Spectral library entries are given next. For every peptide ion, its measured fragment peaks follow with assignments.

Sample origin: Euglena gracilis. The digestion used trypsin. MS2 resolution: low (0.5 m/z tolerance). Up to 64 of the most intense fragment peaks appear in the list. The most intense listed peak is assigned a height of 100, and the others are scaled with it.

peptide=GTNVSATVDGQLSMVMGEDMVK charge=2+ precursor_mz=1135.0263
1137.03 / 100%, 1126.52 / 58%, 809.34 / 53% = y7, 712.34 / 43% = b8-H2O, 678.29 / 38% = y6
613.27 / 33% = b7-H2O, 631.28 / 33% = b7, 730.35 / 24% = b8, 846.38 / 22%, 1137.53 / 21%
810.34 / 21% = y7 isotope, 1030.46 / 21% = b11, 712.36 / 19%, 1063.48 / 19%, 1126.00 / 19% = p-H2O++
1126.02 / 18%, 1137.10 / 17%, 811.33 / 17%, 1122.12 / 17%, 372.16 / 17% = b4
459.19 / 17% = b5, 1127.51 / 16%, 246.16 / 16% = y2, 861.46 / 15%, 1055.30 / 15%
1539.71 / 14% = y14, 492.23 / 14% = y4, 730.37 / 14%, 1179.21 / 14%, 373.15 / 14%
1137.21 / 14%, 1283.23 / 13%, 988.45 / 13%, 1117.50 / 13%, 1040.94 / 13%
1168.83 / 13%, 438.18 / 12%, 1033.31 / 12%, 694.33 / 12%, 1126.49 / 12%
1013.00 / 12%, 908.41 / 12% = y8, 659.35 / 12%, 514.23 / 12%, 1129.19 / 12%
1137.89 / 11%, 771.34 / 11%, 1159.70 / 11%, 260.10 / 11%, 770.45 / 11% = y14++
1461.69 / 11%, 971.80 / 11%, 604.30 / 11%, 946.41 / 11%, 572.29 / 11%
897.43 / 11%, 1353.12 / 10%, 586.27 / 10%, 1097.12 / 10%, 1127.01 / 10%
495.19 / 10%, 530.24 / 10% = b6, 845.38 / 10% = b9, 530.26 / 10%
Posterior probability: 0.99

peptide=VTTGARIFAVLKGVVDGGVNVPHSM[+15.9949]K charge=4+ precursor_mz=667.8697
615.27 / 100% = y5, 978.55 / 33% = b20++, 828.39 / 31% = y7, 616.27 / 30% = y5 isotope, 871.99 / 25% = b18++
1129.68 / 23% = b11, 551.27 / 20%, 871.49 / 18%, 978.05 / 18%, 872.48 / 15%
921.03 / 13% = b19++, 1017.59 / 12%, 707.91 / 12% = b14++, 1027.58 / 11% = b21++, 846.47 / 10% = b8
664.35 / 10%, 552.27 / 9%, 921.53 / 9%, 715.34 / 9%, 857.45 / 8% = y25+++
640.34 / 8%, 659.38 / 8%, 706.33 / 8% = y14++, 823.44 / 7%, 917.51 / 7% = b9
918.51 / 7%, 764.93 / 7%, 857.17 / 7%, 839.35 / 7%, 964.06 / 6%
738.38 / 6%, 327.21 / 6%, 457.22 / 6%, 922.04 / 6%, 829.38 / 6%
789.75 / 6%, 921.51 / 5%, 693.42 / 5%, 599.34 / 5%, 814.96 / 5%
577.29 / 5%, 467.22 / 5%, 814.46 / 5% = b16++, 979.04 / 5%, 698.83 / 5%
823.77 / 5%, 384.23 / 5%, 579.25 / 5%, 921.04 / 5%, 227.15 / 5%
673.38 / 5%, 542.22 / 5%, 707.34 / 5%, 816.46 / 5%, 830.39 / 5%
727.40 / 5%, 714.33 / 5% = y6, 663.59 / 5%, 706.35 / 5%, 929.00 / 5%
764.38 / 5%, 898.49 / 5%, 706.85 / 5%, 811.40 / 5% = y7-NH3
Posterior probability: 0.98

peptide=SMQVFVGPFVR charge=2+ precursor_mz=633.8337
821.45 / 100% = y7, 626.28 / 72%, 674.37 / 64% = y6, 822.45 / 54% = y7 isotope, 575.31 / 50% = y5
576.31 / 46%, 920.52 / 42% = y8, 347.11 / 31% = b3, 675.38 / 19% = y6 isotope, 713.30 / 18%
518.29 / 18% = y4, 515.77 / 18%, 624.35 / 17%, 600.22 / 15%, 823.46 / 15%
626.78 / 14%, 446.18 / 13% = b4, 600.23 / 12%, 471.17 / 12%, 921.53 / 11%
626.79 / 11%, 542.24 / 11%, 692.33 / 10% = b6, 577.32 / 10%, 756.91 / 10%
920.55 / 10%, 604.30 / 10%, 465.19 / 9%, 368.12 / 9%, 361.15 / 9%
494.25 / 8%, 701.35 / 8%, 426.68 / 7%, 656.84 / 7%, 558.98 / 7%
507.00 / 7%, 515.78 / 7%, 618.31 / 7%, 577.92 / 7%, 840.48 / 7%
588.23 / 7%, 727.93 / 7%, 558.28 / 6% = y5-NH3, 717.71 / 6%, 1032.57 / 6%
701.52 / 6%, 644.79 / 6%, 626.67 / 6%, 552.76 / 6%, 609.33 / 6%
653.35 / 6%, 509.91 / 6%, 687.52 / 6%, 219.05 / 6% = b2, 612.24 / 6%
427.16 / 6%, 637.37 / 6%, 951.70 / 6%, 697.94 / 6%, 586.85 / 6%
733.54 / 6%, 436.20 / 6%, 233.12 / 6%, 525.25 / 6%
Posterior probability: 0.99

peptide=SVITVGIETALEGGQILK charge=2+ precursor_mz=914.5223
482.27 / 100% = b5-H2O, 1158.64 / 70% = y11, 383.20 / 52% = b4-H2O, 857.49 / 52% = y8, 744.40 / 43% = y7
652.37 / 42% = b7-H2O, 615.36 / 41% = y6, 1328.74 / 35% = y13, 1029.58 / 33% = y10, 539.30 / 31% = b6-H2O
401.21 / 29% = b4, 1030.59 / 26%, 928.53 / 25% = y9, 916.71 / 23%, 464.26 / 23%
558.31 / 21% = y5, 912.49 / 21%, 1329.76 / 19% = y13 isotope, 866.11 / 17%, 1159.65 / 16% = y11 isotope
483.28 / 16%, 1292.31 / 16%, 558.33 / 15%, 989.28 / 14%, 745.41 / 14% = y7 isotope
528.26 / 14%, 977.08 / 13%, 483.27 / 13%, 500.28 / 13% = b5, 952.95 / 13%
501.26 / 13%, 800.43 / 13%, 1119.10 / 13%, 616.36 / 13% = y6 isotope, 484.28 / 13%
653.39 / 13% = b7-H2O isotope, 1029.60 / 13%, 1031.59 / 13%, 1353.48 / 13%, 830.86 / 13%
959.14 / 12%, 960.39 / 12%, 1073.59 / 12%, 521.28 / 12%, 726.63 / 12%
826.42 / 12%, 582.26 / 12%, 960.40 / 12%, 557.30 / 12% = b6, 968.31 / 12%
1146.63 / 12%, 975.53 / 12%, 896.55 / 12%, 1011.93 / 12%, 987.44 / 12%
931.34 / 12%, 879.77 / 11%, 924.27 / 11%, 465.29 / 11%, 868.63 / 11%
867.92 / 11%, 1008.92 / 11%, 740.54 / 11%, 902.68 / 11%
Posterior probability: 0.99